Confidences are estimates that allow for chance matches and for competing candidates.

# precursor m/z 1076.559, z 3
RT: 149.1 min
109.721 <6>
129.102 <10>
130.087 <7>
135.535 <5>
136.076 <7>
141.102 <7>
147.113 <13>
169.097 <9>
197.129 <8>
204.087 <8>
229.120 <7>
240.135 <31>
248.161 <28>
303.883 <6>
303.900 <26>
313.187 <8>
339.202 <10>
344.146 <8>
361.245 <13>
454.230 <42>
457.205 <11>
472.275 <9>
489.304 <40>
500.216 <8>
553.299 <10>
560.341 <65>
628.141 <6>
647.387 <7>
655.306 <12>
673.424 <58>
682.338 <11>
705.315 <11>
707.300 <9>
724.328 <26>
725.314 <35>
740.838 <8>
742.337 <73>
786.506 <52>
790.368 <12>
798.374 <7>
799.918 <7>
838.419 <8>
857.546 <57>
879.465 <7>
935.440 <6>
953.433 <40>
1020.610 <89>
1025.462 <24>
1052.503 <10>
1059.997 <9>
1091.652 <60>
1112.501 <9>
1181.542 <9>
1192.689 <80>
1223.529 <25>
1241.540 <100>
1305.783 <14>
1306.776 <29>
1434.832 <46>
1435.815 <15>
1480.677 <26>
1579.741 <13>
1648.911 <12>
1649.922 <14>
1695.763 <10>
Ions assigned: 147.113 y1 +K, 248.161 y2 +T, 361.245 y3 +L, 489.304 y4 +Q, 560.341 y5 +A, 673.424 y6 +L, 786.506 y7 +L, 857.546 y8 +A, 1020.610 y9 +Y, 1091.652 y10 +A, 1192.689 y11 +T, 1305.783 y12 +L, 1434.832 y13 +E, 1648.911 y15 +DV, 655.306 b7, 742.337 b8 +S, 1025.462 b10 +PW, 1112.501 b11 +S, 1241.540 b12 +E, 1480.677 b15 +PAA, 1579.741 b16 +V, 129.102 y1-H2O, 130.087 y1-NH3, 472.275 y4-NH3, 724.328 b8-H2O, 725.314 b8-NH3, 1223.529 b12-H2O, 141.102 internal PA-CO, 169.097 internal PA, 229.120 internal VE, 240.135 internal PAA, 313.187 internal LAQ, 339.202 internal PAAV, 344.146 internal DVE, 454.230 internal PAAVD, 457.205 internal PSSNA, 500.216 internal PWSE, 553.299 internal PAAVDV, 136.076 imm Y, 1649.922 y15 13C
Best hit: PTPSSNASPWSEPAAVDVELTAYALLAQLTK
ID confidence: 0.99
PTMs: none; Chemical formula: C145H227N35O48; Calculated monoisotopic mass: 3226.6398 Da; Intensity explained: 81%; Bond coverage: 20 of 30; Protein: Alpha-2-macroglobulin-like protein 1 (A2ML1, A8K2U0); Protein positions: 1177-1207; Species: Homo sapiens; Residues the ladder does not order: P1-A7, P9-W10, P13-A15, D17-V18

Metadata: Organism(s): Homo sapiens. Experimental condition: material: stimulated saliva; extract: LysC and trypsin digest; method: nano-LC C18 reversed phase, Q Exactive HF, top12 DDA HCD. The protein sample was treated with trypsin for digestion. Fragment ions were generated by HCD.